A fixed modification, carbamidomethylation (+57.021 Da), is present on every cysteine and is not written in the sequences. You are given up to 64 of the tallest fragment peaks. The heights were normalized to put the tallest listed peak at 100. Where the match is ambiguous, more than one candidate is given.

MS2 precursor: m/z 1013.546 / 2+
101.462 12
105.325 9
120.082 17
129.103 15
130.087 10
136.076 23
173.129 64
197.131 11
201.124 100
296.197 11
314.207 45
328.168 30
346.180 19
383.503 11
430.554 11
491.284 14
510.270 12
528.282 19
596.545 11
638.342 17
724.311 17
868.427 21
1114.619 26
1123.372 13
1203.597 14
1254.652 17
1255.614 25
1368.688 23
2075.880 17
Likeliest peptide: TVLMTILSGLETEFSGTVK
Confidence: good
Molecular formula: C90H152N20O30S; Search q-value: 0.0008; Residues whose order the peaks leave open: T1-V2, M4-E11, T12-E13, S15-K19
Fragment matches:
101.462 12 ?
105.325 9 ?
120.082 17 imm(F)
129.103 15 y1-H2O
130.087 10 y1-NH3
136.076 23 ?
173.129 64 a2
197.131 11 ?
201.124 100 b2
296.197 11 b3-H2O
314.207 45 b3
328.168 30 LMT-H2O internal
346.180 19 LMT internal
383.503 11 ?
430.554 11 ?
491.284 14 y5
510.270 12 ?
528.282 19 b5-H2O
596.545 11 ?
638.342 17 y6
724.311 17 ?
868.427 21 y8
1114.619 26 ?
1123.372 13 ?
1203.597 14 ?
1254.652 17 ?
1255.614 25 ?
1368.688 23 ?
2075.880 17 ?

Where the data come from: The sample: material: cell pellet. Proteins were cut into peptides with trypsin. Recorded on Q Exactive.